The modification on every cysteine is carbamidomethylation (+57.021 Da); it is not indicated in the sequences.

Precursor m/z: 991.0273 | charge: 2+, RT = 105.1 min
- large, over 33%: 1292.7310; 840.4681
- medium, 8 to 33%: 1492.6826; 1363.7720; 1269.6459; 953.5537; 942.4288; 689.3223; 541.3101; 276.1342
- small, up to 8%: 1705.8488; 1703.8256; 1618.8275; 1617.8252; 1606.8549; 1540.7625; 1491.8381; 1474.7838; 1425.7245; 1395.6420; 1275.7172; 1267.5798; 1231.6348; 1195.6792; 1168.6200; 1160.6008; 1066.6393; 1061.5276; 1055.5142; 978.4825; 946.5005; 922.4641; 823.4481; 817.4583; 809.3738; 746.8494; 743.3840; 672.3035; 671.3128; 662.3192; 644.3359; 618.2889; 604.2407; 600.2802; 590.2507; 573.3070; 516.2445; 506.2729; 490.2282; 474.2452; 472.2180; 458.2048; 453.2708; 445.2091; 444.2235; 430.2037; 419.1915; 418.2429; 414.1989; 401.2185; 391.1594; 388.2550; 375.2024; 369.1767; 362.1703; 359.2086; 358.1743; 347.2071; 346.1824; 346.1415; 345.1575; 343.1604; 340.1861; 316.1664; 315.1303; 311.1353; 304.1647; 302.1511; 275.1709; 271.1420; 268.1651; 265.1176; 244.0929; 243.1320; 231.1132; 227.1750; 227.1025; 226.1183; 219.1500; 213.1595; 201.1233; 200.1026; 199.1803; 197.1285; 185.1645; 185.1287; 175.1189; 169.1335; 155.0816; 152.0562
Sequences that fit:
1. AGFVDQAPELIPVAVQGNR, probability 99%
Calculated monoisotopic mass: 1980.0429 Da; Precursor error: -1.4 ppm; Bonds covered: 13 of 18; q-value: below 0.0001; Protein match: OmpA domain protein (SPO0055, Q5LWK2); Measured neutral mass: 1980.040 Da
Fragment annotation: 169.1335 = internal PV-CO; 175.1189 = y1; 197.1285 = internal PV; 199.1803 = internal LI-CO; 200.1026 = internal QA; 227.1025 = internal PE; 227.1750 = internal LI; 243.1320 = internal EL; 244.0929 = internal DQ; 268.1651 = internal PVA; 276.1342 = b3; 304.1647 = internal GFV; 315.1303 = internal DQA; 340.1861 = internal PEL; 343.1604 = internal VDQ; 346.1824 = y3; 347.2071 = a4; 362.1703 = internal FVD; 375.2024 = b4; 414.1989 = internal VDQA; 419.1915 = internal GFVD; 453.2708 = internal PELI; 472.2180 = b5-H2O; 474.2452 = y4; 490.2282 = b5; 573.3070 = y5; 600.2802 = b6-H2O; 618.2889 = b6; 671.3128 = b7-H2O; 672.3035 = b7-NH3; 689.3223 = b7; 823.4481 = y8-NH3; 840.4681 = y8; 946.5005 = y18-H2O^2; 953.5537 = y9; 1066.6393 = y10; 1195.6792 = y11; 1275.7172 = y12-NH3; 1292.7310 = y12; 1363.7720 = y13; 1491.8381 = y14; 1606.8549 = y15

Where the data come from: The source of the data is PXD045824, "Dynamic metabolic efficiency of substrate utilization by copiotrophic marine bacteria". Species listed for the study: Alteromonas macleodii and Ruegeria pomeroyi DSS-3. Experimental condition: strain: DSS-3; material: cells; medium: glucose + acetate. The protease here was trypsin. The spectra were recorded on Orbitrap Fusion.